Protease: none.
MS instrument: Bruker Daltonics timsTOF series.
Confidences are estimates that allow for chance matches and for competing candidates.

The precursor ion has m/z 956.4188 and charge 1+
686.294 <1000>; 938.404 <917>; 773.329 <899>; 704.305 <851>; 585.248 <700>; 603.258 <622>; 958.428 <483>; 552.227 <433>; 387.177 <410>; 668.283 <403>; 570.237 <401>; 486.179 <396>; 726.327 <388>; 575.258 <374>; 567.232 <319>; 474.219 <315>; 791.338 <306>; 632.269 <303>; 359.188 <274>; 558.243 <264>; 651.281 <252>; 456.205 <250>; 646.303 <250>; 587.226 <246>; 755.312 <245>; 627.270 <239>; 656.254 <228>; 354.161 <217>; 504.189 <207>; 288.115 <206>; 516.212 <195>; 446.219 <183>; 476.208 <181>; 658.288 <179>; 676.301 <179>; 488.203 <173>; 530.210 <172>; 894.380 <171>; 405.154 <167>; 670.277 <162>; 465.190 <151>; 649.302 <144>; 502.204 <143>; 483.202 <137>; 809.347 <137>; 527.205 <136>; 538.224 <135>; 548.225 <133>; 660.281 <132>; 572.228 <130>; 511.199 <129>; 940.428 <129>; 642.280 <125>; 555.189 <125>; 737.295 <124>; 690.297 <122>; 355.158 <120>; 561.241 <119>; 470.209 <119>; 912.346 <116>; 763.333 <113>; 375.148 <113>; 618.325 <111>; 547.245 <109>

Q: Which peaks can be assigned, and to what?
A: 354.161 y3, 483.202 y4, 570.237 y5, 726.327 y7, 288.115 b3, 387.177 b4, 474.219 b5, 603.258 b6, 704.305 b7, 791.338 b8, 465.190 y4-H2O, 552.227 y5-H2O, 651.281 y6-H2O, 456.205 b5-H2O, 585.248 b6-H2O, 686.294 b7-H2O, 773.329 b8-H2O, 359.188 a4, 446.219 a5, 575.258 a6, 676.301 a7, 763.333 a8, 938.404 precursor-H2O, 405.154 internal SETS

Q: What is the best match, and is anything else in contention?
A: TEGVSETSF
Posterior probability: 0.99

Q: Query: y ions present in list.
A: y3, y4, y5 and y7.

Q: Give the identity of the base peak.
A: m/z 686.294 is b7-H2O: the first 7 residues (TEGVSET), charge 1+ after loss of water.

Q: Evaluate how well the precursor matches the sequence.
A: The deviation from the calculated m/z of 956.4207 is -2.0 ppm.